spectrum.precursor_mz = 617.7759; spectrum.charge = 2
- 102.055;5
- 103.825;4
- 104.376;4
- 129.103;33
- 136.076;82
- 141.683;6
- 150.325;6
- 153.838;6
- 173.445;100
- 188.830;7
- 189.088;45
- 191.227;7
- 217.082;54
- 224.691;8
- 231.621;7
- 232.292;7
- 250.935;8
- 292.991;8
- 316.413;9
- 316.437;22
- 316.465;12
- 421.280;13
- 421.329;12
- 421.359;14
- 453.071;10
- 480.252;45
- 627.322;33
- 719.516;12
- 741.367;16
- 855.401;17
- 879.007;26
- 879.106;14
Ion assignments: immonium E = 102.055 | immonium Y = 136.076 | a2 = 189.088 | b2 = 217.082 | y4 = 480.252 | y5 = 627.322 | y6 = 741.367 | y7 = 855.401
Candidate sequences: {"SEYNNFKSM[+15.9949]V": "confident"}
Modified residues: oxidation on M9 | Molecular formula: C53H79N13O19S | Theoretical neutral mass: 1233.5336 Da | Mass error: +3.0 ppm | Backbone bonds with an ion: 5 of 9 | Organism: Homo sapiens | Observed mass: 1233.537 Da | Stretches of unproven order: S1-E2, K7-V10

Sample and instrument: Material from Homo sapiens was analysed. Protease digestion: not performed. Note that the instrument was Orbitrap Fusion.